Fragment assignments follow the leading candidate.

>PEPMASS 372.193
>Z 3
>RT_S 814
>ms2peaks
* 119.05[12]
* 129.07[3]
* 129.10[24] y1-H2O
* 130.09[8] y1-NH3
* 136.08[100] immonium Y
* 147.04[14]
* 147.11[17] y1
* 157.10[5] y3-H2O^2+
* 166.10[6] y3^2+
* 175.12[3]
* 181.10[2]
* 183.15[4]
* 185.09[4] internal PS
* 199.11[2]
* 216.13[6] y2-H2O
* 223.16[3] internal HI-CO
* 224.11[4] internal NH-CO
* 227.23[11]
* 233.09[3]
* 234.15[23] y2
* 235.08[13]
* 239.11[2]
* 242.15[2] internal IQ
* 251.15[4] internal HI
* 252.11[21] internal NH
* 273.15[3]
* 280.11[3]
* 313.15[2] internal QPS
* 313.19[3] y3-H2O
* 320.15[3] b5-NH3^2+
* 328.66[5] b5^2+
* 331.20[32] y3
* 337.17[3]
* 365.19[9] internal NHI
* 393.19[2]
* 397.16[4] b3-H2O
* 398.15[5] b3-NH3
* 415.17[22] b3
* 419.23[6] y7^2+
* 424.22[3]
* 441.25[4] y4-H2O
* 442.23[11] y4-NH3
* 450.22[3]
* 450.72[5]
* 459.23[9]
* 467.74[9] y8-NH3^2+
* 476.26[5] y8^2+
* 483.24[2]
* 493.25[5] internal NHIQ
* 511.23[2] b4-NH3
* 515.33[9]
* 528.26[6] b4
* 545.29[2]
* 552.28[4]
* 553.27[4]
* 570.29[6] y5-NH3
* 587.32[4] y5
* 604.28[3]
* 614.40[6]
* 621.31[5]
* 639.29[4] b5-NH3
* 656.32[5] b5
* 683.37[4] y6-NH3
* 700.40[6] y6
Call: YNHIQQPSK
Estimated probability: 0.99
Modifications: none | Molecular formula: C49H75N15O15 | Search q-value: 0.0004 | From protein: Eukaryotic translation initiation factor 4E family member 1c isoform X1 (eif4e1c, A0AC58H109) | Neutral mass: 1113.557 Da | Cleavage: one end was not made by the enzyme

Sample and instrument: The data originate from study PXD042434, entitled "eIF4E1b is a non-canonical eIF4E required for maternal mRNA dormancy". The sample derives from Danio rerio. Cleavage enzyme: trypsin. How were the ions fragmented? By HCD.